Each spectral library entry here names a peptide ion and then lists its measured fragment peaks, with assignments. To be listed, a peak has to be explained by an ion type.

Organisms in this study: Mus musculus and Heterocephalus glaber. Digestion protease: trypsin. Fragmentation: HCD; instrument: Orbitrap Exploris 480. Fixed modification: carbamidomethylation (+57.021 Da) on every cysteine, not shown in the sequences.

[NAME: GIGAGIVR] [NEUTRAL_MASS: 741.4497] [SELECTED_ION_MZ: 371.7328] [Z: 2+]
#mass	abundance	assignment
129.066	2	int(GA)
143.118	62	a2
171.113	12	b2
175.119	8	y1
228.134	6	b3
257.161	5	y2-NH3
271.177	4	a4
274.189	3	y2
299.173	3	b4
362.727	5	precursor-H2O(2+)
427.265	2	y4-NH3
444.293	18	y4
515.329	8	y5
555.329	4	y6-NH3
572.352	100	y6
Certainty: 95%

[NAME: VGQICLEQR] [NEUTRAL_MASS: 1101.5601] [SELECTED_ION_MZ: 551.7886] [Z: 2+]
#mass	abundance	assignment
129.102	24	a2
175.120	57	y1
285.157	32	b3
303.178	20	y2
432.222	25	y3
545.309	44	y4
558.266	19	b5
671.349	17	b6
705.330	100	y5
818.419	55	y6
928.485	30	y7-H2O
929.460	16	y7-NH3
1003.508	41	y8
Certainty: 99%